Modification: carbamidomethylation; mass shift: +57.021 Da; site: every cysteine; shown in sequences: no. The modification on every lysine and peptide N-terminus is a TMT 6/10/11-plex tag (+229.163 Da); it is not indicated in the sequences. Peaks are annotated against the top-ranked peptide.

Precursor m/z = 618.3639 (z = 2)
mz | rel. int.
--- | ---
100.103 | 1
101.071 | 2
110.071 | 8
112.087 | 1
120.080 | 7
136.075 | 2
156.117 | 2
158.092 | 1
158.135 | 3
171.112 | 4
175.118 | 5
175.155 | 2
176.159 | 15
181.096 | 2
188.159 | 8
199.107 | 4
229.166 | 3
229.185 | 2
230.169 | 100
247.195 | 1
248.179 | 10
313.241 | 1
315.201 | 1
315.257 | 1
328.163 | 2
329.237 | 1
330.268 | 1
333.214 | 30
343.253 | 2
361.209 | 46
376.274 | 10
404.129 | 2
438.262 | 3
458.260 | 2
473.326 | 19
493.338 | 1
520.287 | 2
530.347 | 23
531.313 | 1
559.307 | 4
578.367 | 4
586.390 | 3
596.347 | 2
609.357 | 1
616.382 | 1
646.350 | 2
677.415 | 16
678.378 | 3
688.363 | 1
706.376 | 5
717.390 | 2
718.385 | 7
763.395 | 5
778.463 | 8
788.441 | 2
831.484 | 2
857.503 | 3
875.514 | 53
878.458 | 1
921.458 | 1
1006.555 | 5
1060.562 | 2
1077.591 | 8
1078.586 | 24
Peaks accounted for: 120.080 = immonium F, 171.112 = int. PT-CO, 181.096 = int. PT-H2O, 199.107 = int. PT, 230.169 = intact tag, 333.214 = a1, 361.209 = b1, 376.274 = y1, 438.262 = y6²⁺, 458.260 = b2, 473.326 = y2, 530.347 = y3, 531.313 = a3, 559.307 = b3, 609.357 = parent-H2O²⁺, 677.415 = y4, 678.378 = a4, 688.363 = b4-H2O, 706.376 = b4, 763.395 = b5, 778.463 = y5, 857.503 = y6-H2O, 875.514 = y6
Leading candidate: MPTFGPK, 99%
Mods: only the fixed ones
Elemental formula: C52[13C]8H96N10[15N]2O13S
Theoretical neutral mass: 1234.7150 Da
Share of listed intensity explained: 70%
Backbone bonds with an ion: 6 of 6
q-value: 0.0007
Measured neutral mass: 1234.713 Da

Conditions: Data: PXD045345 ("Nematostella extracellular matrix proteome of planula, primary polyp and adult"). Organism(s): Nematostella vectensis. Sample details: material: decellularized mesoglea (extracellular matrix). The digesting enzyme was trypsin. Acquired on Q Exactive.